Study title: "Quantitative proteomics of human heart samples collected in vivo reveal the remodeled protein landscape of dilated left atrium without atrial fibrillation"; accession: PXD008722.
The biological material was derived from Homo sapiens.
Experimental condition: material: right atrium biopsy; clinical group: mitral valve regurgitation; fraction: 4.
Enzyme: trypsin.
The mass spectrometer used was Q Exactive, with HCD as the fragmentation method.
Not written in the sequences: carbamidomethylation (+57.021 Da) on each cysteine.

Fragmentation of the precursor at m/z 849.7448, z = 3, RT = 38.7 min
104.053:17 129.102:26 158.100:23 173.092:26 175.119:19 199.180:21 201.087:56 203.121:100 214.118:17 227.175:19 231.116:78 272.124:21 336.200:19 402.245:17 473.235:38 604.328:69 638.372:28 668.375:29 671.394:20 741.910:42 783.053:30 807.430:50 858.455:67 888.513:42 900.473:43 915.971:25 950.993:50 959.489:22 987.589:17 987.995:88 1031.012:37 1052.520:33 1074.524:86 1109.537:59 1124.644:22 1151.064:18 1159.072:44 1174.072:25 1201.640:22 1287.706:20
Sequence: AEAQSCTWMFKPQPVDRPVGSR (0.99)
Chemical formula: C110H171N33O33S2 | Monoisotopic mass: 2546.2158 Da | Precursor mass error: -1.3 ppm | Intensity explained: 43% | Bond coverage: 12 of 21 | From protein: Xin actin-binding repeat-containing protein 1 (XIRP1, Q702N8) | Position in protein: 621-642 | Protein's organism: Homo sapiens
Fragment matches: 175.12 -> y1, 671.39 -> y6, 336.20 -> y6²⁺, 604.33 -> y11²⁺, 668.38 -> y12²⁺, 741.91 -> y13²⁺, 807.43 -> y14²⁺, 900.47 -> y15²⁺, 950.99 -> y16²⁺, 1031.01 -> y17²⁺, 1074.52 -> y18²⁺, 1174.07 -> y20²⁺, 783.05 -> y20³⁺, 201.09 -> b2, 272.12 -> b3, 173.09 -> a2, 104.05 -> immonium M